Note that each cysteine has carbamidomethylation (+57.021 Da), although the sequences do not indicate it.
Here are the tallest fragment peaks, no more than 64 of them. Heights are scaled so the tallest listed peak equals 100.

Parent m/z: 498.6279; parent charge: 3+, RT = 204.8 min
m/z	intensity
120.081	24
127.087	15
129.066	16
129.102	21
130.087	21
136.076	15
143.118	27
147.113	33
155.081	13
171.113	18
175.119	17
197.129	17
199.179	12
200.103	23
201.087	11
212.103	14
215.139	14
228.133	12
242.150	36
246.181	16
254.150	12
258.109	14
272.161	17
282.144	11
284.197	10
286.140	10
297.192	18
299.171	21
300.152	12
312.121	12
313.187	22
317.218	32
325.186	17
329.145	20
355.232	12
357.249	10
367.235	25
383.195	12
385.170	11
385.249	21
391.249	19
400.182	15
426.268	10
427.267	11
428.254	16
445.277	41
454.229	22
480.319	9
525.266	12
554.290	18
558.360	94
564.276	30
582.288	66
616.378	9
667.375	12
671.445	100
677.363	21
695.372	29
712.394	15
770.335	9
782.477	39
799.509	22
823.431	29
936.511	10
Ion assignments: 671.445 y6 | 558.360 y5 | 582.288 b7 | 445.277 y4 | 782.477 y7-NH3 | 242.150 LQ internal | 147.113 y1 | 317.218 y3 | 564.276 b7-H2O | 695.372 b8 | 823.431 b9 | 143.118 GL-CO internal | 200.103 QA internal | 313.187 LQA internal | 799.509 y7 | 454.229 b5 | 299.171 GLQ internal | 677.363 b8-H2O | 130.087 y1-NH3 | 129.102 y1-H2O | 297.192 a4 | 171.113 GL internal | 554.290 a7 | 325.186 b4 | 246.181 y2 | 428.254 y4-NH3 | 129.066 AG internal | 127.087 a2 | 212.103 b3 | 258.109 EAG internal | 155.081 b2 | 667.375 a8 | 355.232 LQI internal | 525.266 b6 | 427.267 y4-H2O | 201.087 EA internal | 936.511 b10 | 426.268 ILQA internal
Hits: {"GPGLEAGLQILQAVK": 0.98}
Formula: C67H116N18O20 | Monoisotopic mass: 1492.8613 Da | Matched intensity: 73% | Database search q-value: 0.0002 | Measured neutral mass: 1492.862 Da

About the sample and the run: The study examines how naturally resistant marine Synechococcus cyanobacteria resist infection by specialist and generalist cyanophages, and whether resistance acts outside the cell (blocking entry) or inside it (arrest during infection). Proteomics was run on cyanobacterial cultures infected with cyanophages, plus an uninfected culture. The sample: organism: Synechococcus; treatment: cyanophage infection. The digest was prepared with trypsin. Run on Q Exactive, fragmented with HCD.